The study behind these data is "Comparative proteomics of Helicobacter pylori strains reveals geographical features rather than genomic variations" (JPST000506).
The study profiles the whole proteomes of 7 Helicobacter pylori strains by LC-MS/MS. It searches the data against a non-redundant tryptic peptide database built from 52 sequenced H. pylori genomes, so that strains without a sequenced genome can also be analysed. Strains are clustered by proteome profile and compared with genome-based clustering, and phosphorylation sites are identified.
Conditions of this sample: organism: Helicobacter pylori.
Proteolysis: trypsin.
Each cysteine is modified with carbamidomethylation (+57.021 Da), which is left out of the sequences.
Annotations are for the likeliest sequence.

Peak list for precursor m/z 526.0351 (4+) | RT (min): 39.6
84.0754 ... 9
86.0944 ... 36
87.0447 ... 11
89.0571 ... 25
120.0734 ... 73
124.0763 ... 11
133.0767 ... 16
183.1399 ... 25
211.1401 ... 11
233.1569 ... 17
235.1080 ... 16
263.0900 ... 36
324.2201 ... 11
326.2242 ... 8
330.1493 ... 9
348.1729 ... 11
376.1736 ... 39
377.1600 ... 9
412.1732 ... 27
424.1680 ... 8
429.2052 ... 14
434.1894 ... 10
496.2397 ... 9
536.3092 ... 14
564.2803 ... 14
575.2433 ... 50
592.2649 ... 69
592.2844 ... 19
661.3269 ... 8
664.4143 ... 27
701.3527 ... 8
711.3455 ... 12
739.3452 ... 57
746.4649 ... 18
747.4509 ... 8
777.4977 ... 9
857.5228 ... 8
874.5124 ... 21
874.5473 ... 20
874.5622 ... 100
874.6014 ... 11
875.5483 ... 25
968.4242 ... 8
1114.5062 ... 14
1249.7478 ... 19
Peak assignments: y5 (664.41), y6 (777.50), y7 (874.55), y10 (1249.75), b4 (429.21), b5 (592.26), b6 (739.35), b9 (1114.51), y7-NH3 (857.52), b5-NH3 (575.24), a5 (564.28), a6 (711.35), immonium L/I (86.09)
ID: KGENYFLDFIPIIFTRK
Conf.: confident, 99%
PTMs: none | Precursor error: -14.0 ppm | Intensity explained: 36% | Backbone bonds with an ion: 8 of 16 | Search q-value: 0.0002 | From protein: M23 family metallopeptidase (HGK51_02445, A0ABD7CC32) | Position in protein: 113-129 | Species: Helicobacter pylori | Stretches of unproven order: K1-N4, D8-F9, I13-K17